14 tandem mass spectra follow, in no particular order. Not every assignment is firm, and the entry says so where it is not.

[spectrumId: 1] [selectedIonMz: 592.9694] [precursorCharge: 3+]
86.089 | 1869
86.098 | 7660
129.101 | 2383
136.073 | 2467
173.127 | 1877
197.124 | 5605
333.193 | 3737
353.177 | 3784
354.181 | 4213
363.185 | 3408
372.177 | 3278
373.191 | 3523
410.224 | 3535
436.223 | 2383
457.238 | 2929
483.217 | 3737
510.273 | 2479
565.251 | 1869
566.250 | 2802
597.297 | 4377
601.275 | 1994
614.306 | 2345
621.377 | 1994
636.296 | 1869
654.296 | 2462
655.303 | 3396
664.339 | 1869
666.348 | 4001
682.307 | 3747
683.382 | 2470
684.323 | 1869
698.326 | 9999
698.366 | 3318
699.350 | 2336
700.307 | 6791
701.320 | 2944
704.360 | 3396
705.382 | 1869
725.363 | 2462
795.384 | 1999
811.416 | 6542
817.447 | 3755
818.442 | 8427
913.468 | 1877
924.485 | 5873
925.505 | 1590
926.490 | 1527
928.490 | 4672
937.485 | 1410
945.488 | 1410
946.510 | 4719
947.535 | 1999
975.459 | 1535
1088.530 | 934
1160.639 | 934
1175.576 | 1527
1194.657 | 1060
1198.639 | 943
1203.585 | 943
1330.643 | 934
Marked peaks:
- 86.098: immonium L/I
- 129.101: y1-H2O+
- 197.124: a2+
- 353.177: b3+
- 363.185: y3+
- 436.223: b4-H2O+
- 565.251: b5-H2O+
- 566.250: b5-NH3+
- 597.297: y5+
- 636.296: b6-H2O+
- 654.296: b6+
- 698.326: y6+
- 704.360: y13-NH3++
- 811.416: y7+
- 924.485: y8+
- 1194.657: y11+
Call: [Gln->pyro-Glu]-QIQTEAAQLLTSFSEK, 0.90
Chemical formula: C78H125N19O28
Theoretical neutral mass: 1775.8941 Da
Precursor mass error: -4.4 ppm
Intensity explained: 36%

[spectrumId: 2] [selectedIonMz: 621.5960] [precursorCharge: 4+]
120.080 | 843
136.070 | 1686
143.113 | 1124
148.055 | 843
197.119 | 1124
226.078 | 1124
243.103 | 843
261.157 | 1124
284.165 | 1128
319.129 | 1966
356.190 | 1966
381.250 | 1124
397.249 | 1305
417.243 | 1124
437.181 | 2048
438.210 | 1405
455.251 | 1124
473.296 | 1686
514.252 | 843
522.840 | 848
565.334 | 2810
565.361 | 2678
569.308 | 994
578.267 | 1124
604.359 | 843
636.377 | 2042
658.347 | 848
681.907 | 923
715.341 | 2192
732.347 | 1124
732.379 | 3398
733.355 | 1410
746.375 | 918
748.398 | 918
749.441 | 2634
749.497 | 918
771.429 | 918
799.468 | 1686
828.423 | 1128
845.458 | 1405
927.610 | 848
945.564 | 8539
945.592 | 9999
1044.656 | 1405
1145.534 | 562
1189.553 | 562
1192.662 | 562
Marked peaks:
- 120.080: immonium F
- 356.190: b3+
- 381.250: internal PVLA
- 397.249: y3+
- 473.296: y9++
- 522.840: y10++
- 565.334: y5+
- 569.308: b5+
- 636.377: y6+
- 715.341: b6-NH3+
- 732.379: b6+
- 828.423: b7-NH3+
- 845.458: b7+
- 945.592: y9+
- 1044.656: y10+
Call: NQLVNYIYNGFLVPVLAPALHK, 0.90
Chemical formula: C119H183N29O29
Theoretical neutral mass: 2482.3737 Da
Precursor mass error: -7.5 ppm
Intensity explained: 42%

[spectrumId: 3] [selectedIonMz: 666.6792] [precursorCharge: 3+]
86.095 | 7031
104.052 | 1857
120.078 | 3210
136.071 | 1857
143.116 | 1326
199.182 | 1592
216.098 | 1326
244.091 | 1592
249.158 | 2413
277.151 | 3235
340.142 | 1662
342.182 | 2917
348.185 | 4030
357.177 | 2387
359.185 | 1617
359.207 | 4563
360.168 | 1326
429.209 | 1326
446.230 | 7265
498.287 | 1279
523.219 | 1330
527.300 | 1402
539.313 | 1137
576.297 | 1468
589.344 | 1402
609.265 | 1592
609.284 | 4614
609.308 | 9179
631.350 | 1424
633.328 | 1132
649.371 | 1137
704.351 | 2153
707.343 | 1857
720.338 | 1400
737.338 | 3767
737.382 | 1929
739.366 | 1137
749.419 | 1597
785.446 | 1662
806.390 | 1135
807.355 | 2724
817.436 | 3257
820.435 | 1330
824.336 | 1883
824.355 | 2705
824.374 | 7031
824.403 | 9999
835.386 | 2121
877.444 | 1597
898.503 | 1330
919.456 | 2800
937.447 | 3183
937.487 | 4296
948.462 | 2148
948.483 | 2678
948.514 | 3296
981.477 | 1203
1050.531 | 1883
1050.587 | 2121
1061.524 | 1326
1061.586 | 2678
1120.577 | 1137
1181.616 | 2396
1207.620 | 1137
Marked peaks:
- 86.095: immonium L/I
- 104.052: immonium M
- 216.098: internal SQ
- 249.158: a2+
- 277.151: b2+
- 342.182: y3-NH3+
- 348.185: b3+
- 357.177: internal LQD
- 359.207: y3+
- 429.209: y4-NH3+
- 446.230: y4+
- 589.344: b5+
- 609.308: y5+
- 704.351: b6+
- 720.338: y6-NH3+
- 806.390: y7-H2O+
- 807.355: y7-NH3+
- 817.436: b7+
- 824.403: y7+
- 919.456: y8-H2O+
- 937.487: y8+
- 948.483: b8+
- 1061.586: b9+
- 1181.616: y10+
Call: YLALQDLMLLSQYSPSR, 0.99
Chemical formula: C90H144N22O27S
Theoretical neutral mass: 1997.0292 Da
Precursor mass error: -6.7 ppm
Intensity explained: 52%

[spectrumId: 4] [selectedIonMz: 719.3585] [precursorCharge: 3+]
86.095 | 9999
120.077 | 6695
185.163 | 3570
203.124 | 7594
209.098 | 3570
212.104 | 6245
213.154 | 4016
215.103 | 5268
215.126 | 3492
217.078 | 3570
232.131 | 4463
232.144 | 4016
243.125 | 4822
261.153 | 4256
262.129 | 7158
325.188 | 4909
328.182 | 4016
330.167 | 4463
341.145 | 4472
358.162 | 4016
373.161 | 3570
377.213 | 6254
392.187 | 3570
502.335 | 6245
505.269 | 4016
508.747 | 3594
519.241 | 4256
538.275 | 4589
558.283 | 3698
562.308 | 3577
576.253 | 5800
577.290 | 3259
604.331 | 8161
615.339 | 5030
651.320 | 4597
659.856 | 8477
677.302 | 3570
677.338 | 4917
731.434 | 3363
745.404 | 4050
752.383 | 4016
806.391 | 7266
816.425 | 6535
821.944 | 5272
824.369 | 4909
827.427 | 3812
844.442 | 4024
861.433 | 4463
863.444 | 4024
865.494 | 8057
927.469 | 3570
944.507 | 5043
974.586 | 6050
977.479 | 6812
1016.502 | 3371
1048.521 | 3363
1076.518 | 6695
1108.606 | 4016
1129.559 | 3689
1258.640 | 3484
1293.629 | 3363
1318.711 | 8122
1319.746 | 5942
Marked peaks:
- 232.144: y2+
- 659.856: y12++
- 806.391: y7+
- 816.425: y15-NH3++
- 927.469: b17++
- 1318.711: y12+
Call: YVASSSKDGSVRIWDTTAGR, 0.90
Chemical formula: C92H146N28O32
Theoretical neutral mass: 2155.0658 Da
Precursor mass error: -5.6 ppm
Intensity explained: 12%

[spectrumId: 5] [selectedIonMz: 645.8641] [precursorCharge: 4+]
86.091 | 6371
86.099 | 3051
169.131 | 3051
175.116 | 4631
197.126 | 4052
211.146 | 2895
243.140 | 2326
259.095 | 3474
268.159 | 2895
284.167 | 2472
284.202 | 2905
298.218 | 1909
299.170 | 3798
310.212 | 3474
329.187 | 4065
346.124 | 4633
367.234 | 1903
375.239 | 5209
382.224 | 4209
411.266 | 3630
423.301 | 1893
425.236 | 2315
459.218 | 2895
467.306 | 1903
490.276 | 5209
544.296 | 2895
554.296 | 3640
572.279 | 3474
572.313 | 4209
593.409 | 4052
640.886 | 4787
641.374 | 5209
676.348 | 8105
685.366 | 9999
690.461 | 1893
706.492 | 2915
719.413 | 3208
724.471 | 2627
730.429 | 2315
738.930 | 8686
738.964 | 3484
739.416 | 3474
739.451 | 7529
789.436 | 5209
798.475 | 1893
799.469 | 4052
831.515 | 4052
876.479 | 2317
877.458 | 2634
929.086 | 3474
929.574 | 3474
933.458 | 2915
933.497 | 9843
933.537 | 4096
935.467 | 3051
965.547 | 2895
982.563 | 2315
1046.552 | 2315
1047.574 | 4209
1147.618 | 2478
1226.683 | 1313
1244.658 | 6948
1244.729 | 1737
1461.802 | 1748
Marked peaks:
- 86.099: immonium L/I
- 175.116: y1+
- 329.187: internal LSQ
- 346.124: internal SEE
- 375.239: y3+
- 411.266: internal PLLS
- 459.218: b4+
- 554.296: b5-H2O+
- 641.374: parent-H2O++++
- 676.348: y5+
- 685.366: b6+
- 789.436: y6+
- 798.475: b7+
- 876.479: y7+
- 933.497: y8+
- 1046.552: y9+
- 1147.618: y10+
- 1226.683: y11-H2O+
- 1244.658: y11+
Call: LSEELLLPLLSQPTLGSLWDSLR, 0.90
Chemical formula: C118H194N28O36
Theoretical neutral mass: 2579.4211 Da
Precursor mass error: +2.4 ppm
Intensity explained: 36%

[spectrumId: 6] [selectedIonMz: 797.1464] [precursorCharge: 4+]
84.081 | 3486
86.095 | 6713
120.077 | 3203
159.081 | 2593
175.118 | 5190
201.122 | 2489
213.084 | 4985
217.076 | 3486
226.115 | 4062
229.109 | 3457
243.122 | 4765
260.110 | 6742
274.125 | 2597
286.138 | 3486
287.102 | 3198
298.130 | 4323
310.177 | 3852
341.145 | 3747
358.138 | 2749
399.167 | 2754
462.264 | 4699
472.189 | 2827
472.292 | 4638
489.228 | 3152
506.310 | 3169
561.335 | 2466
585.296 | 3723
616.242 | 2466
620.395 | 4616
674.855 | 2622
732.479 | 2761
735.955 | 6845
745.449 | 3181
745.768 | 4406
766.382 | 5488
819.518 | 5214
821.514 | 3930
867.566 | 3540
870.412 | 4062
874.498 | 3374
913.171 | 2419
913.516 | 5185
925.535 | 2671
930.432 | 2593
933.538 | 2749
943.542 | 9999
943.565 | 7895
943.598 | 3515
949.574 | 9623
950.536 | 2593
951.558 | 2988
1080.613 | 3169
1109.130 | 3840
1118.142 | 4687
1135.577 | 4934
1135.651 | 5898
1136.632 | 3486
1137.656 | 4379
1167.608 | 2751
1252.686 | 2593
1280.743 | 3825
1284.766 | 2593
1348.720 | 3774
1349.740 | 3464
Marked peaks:
- 86.095: immonium L/I
- 175.118: y1+
- 286.138: b3+
- 462.264: y4+
- 561.335: y5+
- 745.449: y7+
- 766.382: y14++
- 870.412: b9+
- 925.535: y9-H2O+
- 943.565: y9+
Call: EGVPGADMLPQPYLDASC[Carbamidomethyl]PMLPTALVSLSR, 0.60

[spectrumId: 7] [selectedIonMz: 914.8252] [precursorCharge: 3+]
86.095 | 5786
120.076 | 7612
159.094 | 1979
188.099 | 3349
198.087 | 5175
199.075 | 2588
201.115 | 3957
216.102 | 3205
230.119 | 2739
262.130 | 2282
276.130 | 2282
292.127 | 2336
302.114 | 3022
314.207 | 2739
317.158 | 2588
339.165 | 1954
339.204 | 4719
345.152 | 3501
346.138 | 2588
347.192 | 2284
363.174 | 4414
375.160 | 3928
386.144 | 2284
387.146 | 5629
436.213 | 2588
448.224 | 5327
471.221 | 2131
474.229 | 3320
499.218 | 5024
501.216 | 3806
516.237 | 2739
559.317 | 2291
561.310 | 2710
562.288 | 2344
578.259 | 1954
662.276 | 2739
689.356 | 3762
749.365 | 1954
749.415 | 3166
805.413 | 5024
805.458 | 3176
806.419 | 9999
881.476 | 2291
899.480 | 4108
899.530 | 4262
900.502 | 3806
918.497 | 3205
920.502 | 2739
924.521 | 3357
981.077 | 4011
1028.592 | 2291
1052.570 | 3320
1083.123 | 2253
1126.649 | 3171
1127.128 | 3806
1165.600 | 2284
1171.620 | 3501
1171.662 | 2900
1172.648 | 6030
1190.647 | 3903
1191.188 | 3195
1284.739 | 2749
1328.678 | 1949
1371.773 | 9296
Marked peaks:
- 86.095: immonium L/I
- 159.094: immonium W
- 198.087: b2-H2O+
- 199.075: b2-NH3+
- 216.102: b2+
- 339.204: internal PLQ
- 345.152: b3-H2O+
- 346.138: b3-NH3+
- 363.174: b3+
- 448.224: y3+
- 561.310: y4+
- 578.259: b5+
- 689.356: y5+
- 881.476: y7-H2O+
- 924.521: y16++
- 981.077: y17++
- 1083.123: y19++
- 1126.649: y20++
- 1171.662: y10+
- 1190.647: y21++
- 1284.739: y11+
- 1371.773: y12+
Call: NTFQSGFLSILYSIGSKPLQIWDK, 0.90
Chemical formula: C129H196N30O36
Theoretical neutral mass: 2741.4429 Da
Precursor mass error: +4.0 ppm
Intensity explained: 36%

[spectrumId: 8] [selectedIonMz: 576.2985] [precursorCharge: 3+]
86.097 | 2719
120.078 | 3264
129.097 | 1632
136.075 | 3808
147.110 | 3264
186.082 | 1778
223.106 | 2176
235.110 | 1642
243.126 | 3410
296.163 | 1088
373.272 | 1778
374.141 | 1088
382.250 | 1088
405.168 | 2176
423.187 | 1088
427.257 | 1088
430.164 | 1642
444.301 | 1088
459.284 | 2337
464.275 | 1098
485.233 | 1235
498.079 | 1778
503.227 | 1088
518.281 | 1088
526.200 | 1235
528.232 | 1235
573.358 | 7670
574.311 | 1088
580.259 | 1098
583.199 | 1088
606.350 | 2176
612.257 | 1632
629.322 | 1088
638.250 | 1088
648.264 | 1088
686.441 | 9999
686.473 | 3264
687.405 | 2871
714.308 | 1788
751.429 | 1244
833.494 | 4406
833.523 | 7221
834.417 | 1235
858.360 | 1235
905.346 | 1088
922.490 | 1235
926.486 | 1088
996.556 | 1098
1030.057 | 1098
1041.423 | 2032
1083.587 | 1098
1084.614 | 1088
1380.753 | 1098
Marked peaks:
- 86.097: immonium L/I
- 120.078: immonium F
- 136.075: immonium Y
- 430.164: b4+
- 573.358: y5+
- 686.441: y6+
- 714.308: b7-NH3+
- 833.523: y7+
- 1083.587: y9+
Call: GQEDLTSYFLEALLK, 0.90
Chemical formula: C79H123N17O26
Theoretical neutral mass: 1725.8825 Da
Precursor mass error: -5.1 ppm
Intensity explained: 36%

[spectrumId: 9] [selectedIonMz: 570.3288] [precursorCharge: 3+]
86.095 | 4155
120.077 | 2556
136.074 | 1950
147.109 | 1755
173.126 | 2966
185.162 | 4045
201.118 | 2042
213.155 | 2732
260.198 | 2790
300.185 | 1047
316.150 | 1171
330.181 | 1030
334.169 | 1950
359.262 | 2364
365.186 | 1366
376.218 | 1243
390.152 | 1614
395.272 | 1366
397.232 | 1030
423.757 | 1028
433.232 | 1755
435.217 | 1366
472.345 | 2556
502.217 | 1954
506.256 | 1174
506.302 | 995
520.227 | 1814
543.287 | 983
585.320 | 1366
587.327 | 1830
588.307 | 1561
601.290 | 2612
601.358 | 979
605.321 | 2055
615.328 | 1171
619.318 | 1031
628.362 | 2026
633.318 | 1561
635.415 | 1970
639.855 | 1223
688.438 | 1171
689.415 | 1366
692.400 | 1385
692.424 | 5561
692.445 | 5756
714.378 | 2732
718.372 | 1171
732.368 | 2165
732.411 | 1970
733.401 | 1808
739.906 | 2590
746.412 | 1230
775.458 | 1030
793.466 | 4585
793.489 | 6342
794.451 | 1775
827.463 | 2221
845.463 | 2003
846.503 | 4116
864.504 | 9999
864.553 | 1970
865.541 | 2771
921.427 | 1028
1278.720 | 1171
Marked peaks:
- 86.095: immonium L/I
- 120.077: immonium F
- 136.074: immonium Y
- 147.109: y1+
- 185.162: a2+
- 213.155: b2+
- 260.198: y2+
- 300.185: b3+
- 359.262: y3+
- 376.218: internal YLV
- 395.272: b4-H2O+
- 423.757: y8-H2O++
- 435.217: internal TGYL
- 472.345: y4+
- 635.415: y5+
- 639.855: y12-H2O++
- 692.424: y6+
- 714.378: b7-H2O+
- 739.906: y14-H2O++
- 775.458: y7-H2O+
- 793.489: y7+
- 827.463: b8-H2O+
- 845.463: b8+
- 846.503: y8-H2O+
- 864.504: y8+
- 1278.720: y12-H2O+
Call: VLSLFDGIATGYLVLK, 0.90
Chemical formula: C82H133N17O22
Theoretical neutral mass: 1707.9811 Da
Precursor mass error: -9.7 ppm
Intensity explained: 51%

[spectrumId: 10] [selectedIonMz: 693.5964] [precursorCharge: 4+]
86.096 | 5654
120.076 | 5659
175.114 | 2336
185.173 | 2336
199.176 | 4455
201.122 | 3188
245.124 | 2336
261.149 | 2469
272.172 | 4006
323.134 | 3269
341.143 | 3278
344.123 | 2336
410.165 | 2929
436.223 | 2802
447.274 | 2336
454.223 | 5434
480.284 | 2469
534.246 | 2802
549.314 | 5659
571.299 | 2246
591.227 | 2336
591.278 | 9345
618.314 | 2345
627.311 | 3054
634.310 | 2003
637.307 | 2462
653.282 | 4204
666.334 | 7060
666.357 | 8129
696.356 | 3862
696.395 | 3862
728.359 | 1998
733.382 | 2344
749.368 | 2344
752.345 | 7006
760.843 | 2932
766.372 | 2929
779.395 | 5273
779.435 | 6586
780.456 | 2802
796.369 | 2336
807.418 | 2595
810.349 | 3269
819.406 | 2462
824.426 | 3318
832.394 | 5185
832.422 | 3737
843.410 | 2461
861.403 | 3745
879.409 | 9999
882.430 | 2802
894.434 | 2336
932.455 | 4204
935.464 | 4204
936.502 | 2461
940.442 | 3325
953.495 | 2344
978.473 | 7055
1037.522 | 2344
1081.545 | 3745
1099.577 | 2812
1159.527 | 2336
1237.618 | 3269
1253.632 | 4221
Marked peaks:
- 86.096: immonium L/I
- 534.246: y4+
- 591.278: y5+
- 618.314: b12-H2O++
- 627.311: b12++
- 733.382: b14++
- 832.422: y8+
- 935.464: b9-H2O+
- 953.495: b9+
- 1081.545: b10+
- 1253.632: b12+
Call: IVGC[Carbamidomethyl]THITAQTAVLMETLGALGAQC[Carbamidomethyl]R, 0.90
Chemical formula: C116H199N35O37S3
Theoretical neutral mass: 2770.3928 Da
Precursor mass error: -13.1 ppm
Intensity explained: 18%

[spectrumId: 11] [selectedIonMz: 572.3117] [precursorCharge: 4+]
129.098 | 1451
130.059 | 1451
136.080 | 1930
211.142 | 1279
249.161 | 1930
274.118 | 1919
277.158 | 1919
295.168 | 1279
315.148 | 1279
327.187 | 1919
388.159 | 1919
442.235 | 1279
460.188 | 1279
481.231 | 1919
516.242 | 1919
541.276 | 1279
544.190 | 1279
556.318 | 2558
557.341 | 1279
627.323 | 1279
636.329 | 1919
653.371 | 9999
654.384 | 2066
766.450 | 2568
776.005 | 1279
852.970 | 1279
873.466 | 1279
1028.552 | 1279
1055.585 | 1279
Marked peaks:
- 211.142: internal LP
- 249.161: a2+
- 274.118: internal SW
- 277.158: b2+
- 327.187: y6++
- 388.159: internal SWN
- 442.235: y4-NH3+
- 556.318: y5+
- 653.371: y6+
- 766.450: y7+
- 873.466: b8+
- 1055.585: b10-H2O+
Call: YLALANQVLSWNFLPPNLGR, 0.90
Chemical formula: C108H164N28O27
Theoretical neutral mass: 2285.2321 Da
Precursor mass error: -6.3 ppm
Intensity explained: 54%

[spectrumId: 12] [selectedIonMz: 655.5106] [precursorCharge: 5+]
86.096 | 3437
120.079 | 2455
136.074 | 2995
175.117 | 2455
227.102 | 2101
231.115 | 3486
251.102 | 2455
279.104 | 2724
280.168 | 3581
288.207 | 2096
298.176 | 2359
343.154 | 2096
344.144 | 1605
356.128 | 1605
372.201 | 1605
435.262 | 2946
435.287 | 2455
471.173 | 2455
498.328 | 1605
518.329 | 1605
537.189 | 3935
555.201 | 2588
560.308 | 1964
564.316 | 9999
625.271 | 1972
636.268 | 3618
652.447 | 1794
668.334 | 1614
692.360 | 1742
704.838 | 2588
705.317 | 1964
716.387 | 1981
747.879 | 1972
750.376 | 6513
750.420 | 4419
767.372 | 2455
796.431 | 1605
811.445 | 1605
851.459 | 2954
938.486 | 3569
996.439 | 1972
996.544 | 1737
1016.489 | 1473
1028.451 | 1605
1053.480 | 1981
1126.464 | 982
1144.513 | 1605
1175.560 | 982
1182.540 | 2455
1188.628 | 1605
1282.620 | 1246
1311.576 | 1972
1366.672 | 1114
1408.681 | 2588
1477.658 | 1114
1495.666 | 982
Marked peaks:
- 86.096: immonium L/I
- 120.079: immonium F
- 136.074: immonium Y
- 175.117: y1+
- 288.207: y2+
- 298.176: internal PIS
- 471.173: internal PEED
- 537.189: b4-H2O+
- 555.201: b4+
- 564.316: y4+
- 636.268: b5-H2O+
- 767.372: b6+
- 938.486: y7+
- 996.439: b8+
- 1053.480: y8+
- 1182.540: y9+
- 1311.576: y10+
- 1477.658: y12-H2O+
- 1495.666: y12+
Call: EFDYVINDLTAVPISTSPEEDSTWEFLR, 0.90
Chemical formula: C148H217N33O51
Theoretical neutral mass: 3272.5401 Da
Precursor mass error: -7.2 ppm
Intensity explained: 41%

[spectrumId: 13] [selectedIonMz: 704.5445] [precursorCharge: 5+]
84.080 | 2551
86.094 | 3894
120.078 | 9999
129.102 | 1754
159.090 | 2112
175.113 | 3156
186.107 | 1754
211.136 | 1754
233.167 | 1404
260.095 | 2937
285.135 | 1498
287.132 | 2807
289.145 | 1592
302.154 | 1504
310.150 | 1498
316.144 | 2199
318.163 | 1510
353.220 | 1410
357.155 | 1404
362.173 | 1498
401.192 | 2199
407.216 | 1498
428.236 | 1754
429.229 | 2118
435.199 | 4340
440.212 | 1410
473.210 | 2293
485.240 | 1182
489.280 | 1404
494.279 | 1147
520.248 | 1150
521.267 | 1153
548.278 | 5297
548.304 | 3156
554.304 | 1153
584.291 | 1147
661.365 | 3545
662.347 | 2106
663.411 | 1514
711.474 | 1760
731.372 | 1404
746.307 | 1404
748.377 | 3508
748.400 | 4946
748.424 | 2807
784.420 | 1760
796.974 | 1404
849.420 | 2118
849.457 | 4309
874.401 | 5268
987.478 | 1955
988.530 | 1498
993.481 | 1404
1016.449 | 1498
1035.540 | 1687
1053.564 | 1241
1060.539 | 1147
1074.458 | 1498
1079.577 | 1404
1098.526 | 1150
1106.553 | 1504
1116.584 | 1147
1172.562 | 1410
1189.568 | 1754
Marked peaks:
- 84.080: immonium K-NH3
- 86.094: immonium L/I
- 120.078: immonium F
- 287.132: y2-NH3+
- 435.199: y3+
- 485.240: b9-H2O++
- 548.278: y4+
- 661.365: y5+
- 731.372: y6-NH3+
- 748.400: y6+
- 849.457: y7+
- 874.401: b8+
- 987.478: b9+
- 1035.540: y9-H2O+
- 1098.526: b10-NH3+
- 1172.562: b11+
Call: KLADQC[Carbamidomethyl]TGLQGFLVFHSFGGGTGSGFTSLLMER, 0.90
Chemical formula: C156H240N42O47S2
Theoretical neutral mass: 3517.7122 Da
Precursor mass error: -7.4 ppm
Intensity explained: 40%

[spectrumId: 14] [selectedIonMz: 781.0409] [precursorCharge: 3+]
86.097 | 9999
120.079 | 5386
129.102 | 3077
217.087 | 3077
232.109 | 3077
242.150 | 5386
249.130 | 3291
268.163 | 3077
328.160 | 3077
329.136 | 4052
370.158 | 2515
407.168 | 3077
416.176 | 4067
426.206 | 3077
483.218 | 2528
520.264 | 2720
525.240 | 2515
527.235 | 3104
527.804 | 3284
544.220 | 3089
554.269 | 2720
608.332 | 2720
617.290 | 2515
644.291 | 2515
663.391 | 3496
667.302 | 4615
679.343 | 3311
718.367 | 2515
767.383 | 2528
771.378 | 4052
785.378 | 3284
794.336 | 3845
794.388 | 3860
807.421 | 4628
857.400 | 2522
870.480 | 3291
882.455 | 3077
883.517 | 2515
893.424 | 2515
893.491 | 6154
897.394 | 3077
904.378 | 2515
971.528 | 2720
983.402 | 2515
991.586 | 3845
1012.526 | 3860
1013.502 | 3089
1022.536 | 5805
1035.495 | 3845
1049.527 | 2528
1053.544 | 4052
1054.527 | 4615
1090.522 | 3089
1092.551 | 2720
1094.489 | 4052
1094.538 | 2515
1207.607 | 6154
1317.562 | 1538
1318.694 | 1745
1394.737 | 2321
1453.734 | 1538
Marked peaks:
- 86.097: immonium L/I
- 120.079: immonium F
- 232.109: a2+
- 407.168: b3+
- 520.264: b4+
- 617.290: b5-H2O+
- 679.343: y5+
- 794.388: y6+
- 893.424: y7+
- 904.378: b8-H2O+
- 1035.495: b9+
- 1094.538: y9+
- 1207.607: y10+
Call: C[Carbamidomethyl]VFLDADTLVLSNVDELFDR, 0.90
Chemical formula: C103H161N25O35S
Theoretical neutral mass: 2340.1308 Da
Precursor mass error: -12.8 ppm
Intensity explained: 25%

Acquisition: Organism(s): Homo sapiens. Shotgun proteome profiling of a human induced pluripotent stem cell line using a long monolithic silica C18 column without prefractionation. Replicate injections were measured to build a protein database; no experimental comparison is designed. The peptides result from digestion with trypsin. Acquired on TripleTOF 5600.